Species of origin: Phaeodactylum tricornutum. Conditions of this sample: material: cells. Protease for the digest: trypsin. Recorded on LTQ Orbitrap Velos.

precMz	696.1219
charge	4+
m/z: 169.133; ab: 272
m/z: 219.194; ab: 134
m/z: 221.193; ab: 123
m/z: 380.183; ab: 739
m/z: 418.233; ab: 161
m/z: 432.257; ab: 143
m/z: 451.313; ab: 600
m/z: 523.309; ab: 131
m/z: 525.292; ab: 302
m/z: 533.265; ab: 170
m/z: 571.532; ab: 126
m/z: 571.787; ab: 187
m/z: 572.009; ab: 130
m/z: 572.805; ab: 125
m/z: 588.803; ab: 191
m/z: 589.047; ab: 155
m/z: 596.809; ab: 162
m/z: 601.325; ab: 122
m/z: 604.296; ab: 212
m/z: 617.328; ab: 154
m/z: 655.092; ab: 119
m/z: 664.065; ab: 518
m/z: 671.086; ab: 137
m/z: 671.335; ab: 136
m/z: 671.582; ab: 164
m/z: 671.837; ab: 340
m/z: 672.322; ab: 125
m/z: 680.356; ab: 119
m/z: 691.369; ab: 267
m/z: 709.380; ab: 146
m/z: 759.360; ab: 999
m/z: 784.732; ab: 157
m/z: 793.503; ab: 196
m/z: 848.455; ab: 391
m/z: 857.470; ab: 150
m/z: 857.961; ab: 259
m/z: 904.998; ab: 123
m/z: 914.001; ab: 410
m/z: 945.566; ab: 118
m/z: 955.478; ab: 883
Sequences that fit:
1. [iTRAQ8plex]-GYPSIGDAK[iTRAQ8plex]DTIPVPEDGSVR 0.90
PTMs: an iTRAQ 8-plex tag on the N-terminus and an iTRAQ 8-plex tag on K9
Chemical formula: C108[13C]14H197N31[15N]2O40
Calculated monoisotopic mass: 2780.4806 Da
Bond coverage: 7 of 20
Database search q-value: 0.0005
Observed mass: 2780.458 Da
Fragment matches:
- y4, 418.233
- y5 +D, 533.265
- y7 +PE, 759.360
- y7++, 380.183
- y9 +PV, 955.478
- b2 +[iTRAQ8plex]-GY, 525.292
- b4 +PS, 709.380
- b11++, 857.470
- b12++ +I, 914.001
- b4-H2O, 691.369
- b11-H2O++, 848.455
- b12-H2O++, 904.998